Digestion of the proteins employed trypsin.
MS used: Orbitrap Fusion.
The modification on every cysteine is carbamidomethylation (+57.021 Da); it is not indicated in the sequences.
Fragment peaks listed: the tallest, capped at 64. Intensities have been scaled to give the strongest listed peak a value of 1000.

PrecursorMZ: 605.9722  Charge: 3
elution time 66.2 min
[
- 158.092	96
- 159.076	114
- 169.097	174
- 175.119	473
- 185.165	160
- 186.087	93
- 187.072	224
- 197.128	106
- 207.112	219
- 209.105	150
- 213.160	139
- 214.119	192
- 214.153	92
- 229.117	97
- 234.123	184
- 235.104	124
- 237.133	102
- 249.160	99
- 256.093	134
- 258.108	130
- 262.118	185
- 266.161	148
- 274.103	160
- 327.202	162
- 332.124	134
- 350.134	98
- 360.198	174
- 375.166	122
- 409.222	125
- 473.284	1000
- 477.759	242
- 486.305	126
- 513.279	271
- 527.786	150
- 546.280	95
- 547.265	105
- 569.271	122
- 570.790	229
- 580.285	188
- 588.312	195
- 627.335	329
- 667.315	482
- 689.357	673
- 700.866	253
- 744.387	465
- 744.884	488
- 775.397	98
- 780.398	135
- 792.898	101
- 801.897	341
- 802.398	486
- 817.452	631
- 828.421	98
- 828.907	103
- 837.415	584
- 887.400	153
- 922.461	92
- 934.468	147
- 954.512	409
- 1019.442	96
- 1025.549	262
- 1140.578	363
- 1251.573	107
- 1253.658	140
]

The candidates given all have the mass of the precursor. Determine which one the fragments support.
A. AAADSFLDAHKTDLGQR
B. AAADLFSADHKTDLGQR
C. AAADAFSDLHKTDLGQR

The answer is A. Matched b and y ions per candidate: 19 for A, 15 for B and 13 for C.

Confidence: very high, 99%
Interpreted peaks: 158.092 y1-NH3 | 159.076 internal AD-CO | 175.119 y1 | 186.087 internal GQ | 187.072 internal AD | 209.105 internal AH | 214.119 b3 | 229.117 internal LD | 256.093 internal ADS-H2O | 258.108 internal AAD | 266.161 internal HK | 274.103 internal ADS | 332.124 internal DSF-H2O | 350.134 internal DSF | 360.198 y3 | 473.284 y4 | 477.759 y8 2+ | 513.279 y9 2+ | 570.790 y10 2+ | 588.312 y5 | 627.335 y11 2+ | 689.357 y6 | 700.866 y12 2+ | 744.387 y13 2+ | 744.884 y13 2+ iso1 | 792.898 y14-H2O 2+ | 801.897 y14 2+ | 802.398 y14 2+ iso1 | 817.452 y7 | 828.907 y15-NH3 2+ | 837.415 y15 2+ | 954.512 y8 | 1025.549 y9 | 1140.578 y10 | 1253.658 y11
Probable second peptide in the scan: QIGQHPEGGMISSNFGR/3 at m/z 605.62, with 580.285 y5 | 667.315 y6 | 780.398 y7 | 1251.573 y12